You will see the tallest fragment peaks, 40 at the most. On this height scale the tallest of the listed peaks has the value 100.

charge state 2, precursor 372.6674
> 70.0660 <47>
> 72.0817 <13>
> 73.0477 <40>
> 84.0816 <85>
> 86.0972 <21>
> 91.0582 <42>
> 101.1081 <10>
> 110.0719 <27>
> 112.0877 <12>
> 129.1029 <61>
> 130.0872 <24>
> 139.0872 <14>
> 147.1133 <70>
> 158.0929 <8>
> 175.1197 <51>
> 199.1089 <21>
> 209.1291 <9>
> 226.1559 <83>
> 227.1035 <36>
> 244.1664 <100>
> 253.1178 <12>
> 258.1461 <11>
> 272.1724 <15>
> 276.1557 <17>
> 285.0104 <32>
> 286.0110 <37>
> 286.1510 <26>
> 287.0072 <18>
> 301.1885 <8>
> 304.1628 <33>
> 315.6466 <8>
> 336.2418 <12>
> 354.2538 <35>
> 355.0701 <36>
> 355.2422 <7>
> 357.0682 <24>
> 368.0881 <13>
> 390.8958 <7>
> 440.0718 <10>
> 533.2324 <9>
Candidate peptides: no confident match
Precursor neutral mass: 743.320 Da

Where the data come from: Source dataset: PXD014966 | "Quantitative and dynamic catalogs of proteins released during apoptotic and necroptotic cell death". Sample source (organism): Homo sapiens. Proteolytic enzyme: trypsin. The fragments were produced by HCD.